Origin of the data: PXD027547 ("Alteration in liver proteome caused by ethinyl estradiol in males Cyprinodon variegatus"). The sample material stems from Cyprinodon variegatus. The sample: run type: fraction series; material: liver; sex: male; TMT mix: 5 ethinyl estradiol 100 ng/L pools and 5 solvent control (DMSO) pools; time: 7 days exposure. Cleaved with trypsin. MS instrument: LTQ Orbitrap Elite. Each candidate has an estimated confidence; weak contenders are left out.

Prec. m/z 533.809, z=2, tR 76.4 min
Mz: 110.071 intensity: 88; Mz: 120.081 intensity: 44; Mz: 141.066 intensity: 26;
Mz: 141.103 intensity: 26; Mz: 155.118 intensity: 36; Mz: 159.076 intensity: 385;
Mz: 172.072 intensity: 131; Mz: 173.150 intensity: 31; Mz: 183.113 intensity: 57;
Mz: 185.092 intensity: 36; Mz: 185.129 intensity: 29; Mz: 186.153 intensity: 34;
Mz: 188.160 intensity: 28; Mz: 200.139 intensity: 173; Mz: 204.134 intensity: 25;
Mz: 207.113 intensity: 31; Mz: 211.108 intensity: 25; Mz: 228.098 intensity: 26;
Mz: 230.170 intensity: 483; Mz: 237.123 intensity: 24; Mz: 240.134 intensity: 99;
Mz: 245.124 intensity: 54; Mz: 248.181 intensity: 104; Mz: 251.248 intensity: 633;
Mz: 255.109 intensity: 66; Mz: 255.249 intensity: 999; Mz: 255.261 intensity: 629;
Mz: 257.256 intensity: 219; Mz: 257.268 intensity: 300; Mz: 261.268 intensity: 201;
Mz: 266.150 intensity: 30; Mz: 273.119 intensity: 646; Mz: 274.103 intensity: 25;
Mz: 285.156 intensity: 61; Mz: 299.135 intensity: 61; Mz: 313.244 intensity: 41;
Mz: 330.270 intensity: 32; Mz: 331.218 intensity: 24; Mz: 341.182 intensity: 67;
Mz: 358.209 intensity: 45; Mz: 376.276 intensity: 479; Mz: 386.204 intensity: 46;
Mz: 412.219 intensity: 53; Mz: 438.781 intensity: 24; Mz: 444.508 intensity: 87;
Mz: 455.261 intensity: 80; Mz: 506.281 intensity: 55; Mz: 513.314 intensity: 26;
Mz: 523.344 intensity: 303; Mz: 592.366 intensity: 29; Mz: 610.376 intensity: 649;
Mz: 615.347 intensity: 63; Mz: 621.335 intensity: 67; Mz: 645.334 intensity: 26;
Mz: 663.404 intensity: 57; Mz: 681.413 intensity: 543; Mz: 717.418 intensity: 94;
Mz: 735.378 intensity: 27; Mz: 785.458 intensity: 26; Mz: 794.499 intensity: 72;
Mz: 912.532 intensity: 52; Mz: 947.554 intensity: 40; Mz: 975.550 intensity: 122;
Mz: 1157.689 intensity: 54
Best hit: TGNLASFK[TMT6plex]
Match probability: 99%
Modifications: a TMT 6/10/11-plex tag on K8
Chemical formula: C45[13C]4H80N11[15N]O14
Theoretical neutral mass: 1065.6021 Da
Share of listed intensity explained: 44%
Cleavages seen: 6 of 7
Protein: Serine hydroxymethyltransferase (A0A3Q2C8F6)
Residues: 489-496
Protein's organism: Cyprinodon variegatus
Measured neutral mass: 1065.603 Da
Stretches of unproven order: T1-G2
Labelled peaks:
- y3, 610.376
- b3, 273.119
- y4, 681.413
- intact tag, 230.170
- y1, 376.276
- b2, 159.076
- y2, 523.344
- y5, 794.499
- b3-H2O, 255.109
- int. GNL, 285.156
- y4-H2O, 663.404
- a3, 245.124
- b4, 386.204
- a4, 358.209
- imm(F), 120.081
- y7-H2O, 947.554
- y3-H2O, 592.366
- b2-H2O, 141.066